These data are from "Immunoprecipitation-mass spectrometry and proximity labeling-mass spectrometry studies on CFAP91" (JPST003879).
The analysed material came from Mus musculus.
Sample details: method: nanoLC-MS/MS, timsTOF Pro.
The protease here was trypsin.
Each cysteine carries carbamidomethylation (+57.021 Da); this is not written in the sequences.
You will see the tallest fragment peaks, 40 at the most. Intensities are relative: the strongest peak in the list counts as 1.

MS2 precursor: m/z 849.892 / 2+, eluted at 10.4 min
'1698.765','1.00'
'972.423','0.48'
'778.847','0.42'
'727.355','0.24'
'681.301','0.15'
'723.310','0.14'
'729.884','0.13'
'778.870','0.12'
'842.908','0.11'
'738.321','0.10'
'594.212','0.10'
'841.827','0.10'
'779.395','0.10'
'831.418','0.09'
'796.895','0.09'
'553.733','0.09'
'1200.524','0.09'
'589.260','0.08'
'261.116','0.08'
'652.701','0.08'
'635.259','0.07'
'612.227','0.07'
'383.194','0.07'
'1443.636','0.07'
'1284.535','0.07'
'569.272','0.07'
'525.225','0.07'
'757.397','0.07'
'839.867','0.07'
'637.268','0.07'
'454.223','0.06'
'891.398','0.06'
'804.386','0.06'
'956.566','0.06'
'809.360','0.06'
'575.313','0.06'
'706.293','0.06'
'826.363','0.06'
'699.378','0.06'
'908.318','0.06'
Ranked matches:
  AALN[Deamidated]GADIYAGCCTLK (0.85)
Formula: C71H115N19O25S2
Theoretical neutral mass: 1697.7753 Da
Intensity explained: 51%
Protein match: Heterogeneous nuclear ribonucleoprotein L-like (Hnrnpll, Q921F4)
Taxon: Mus musculus
Precursor neutral mass: 1697.769 Da
Order not shown by the fragments: N4-A6, D7-I8, C12-K16
Fragment ions: 681.301 is y5, 727.355 is b8, 738.321 is y6, 778.847 is y14^2, 809.360 is y7, 972.423 is y8, 1200.524 is y10, 1443.636 is y13, 1698.765 is prec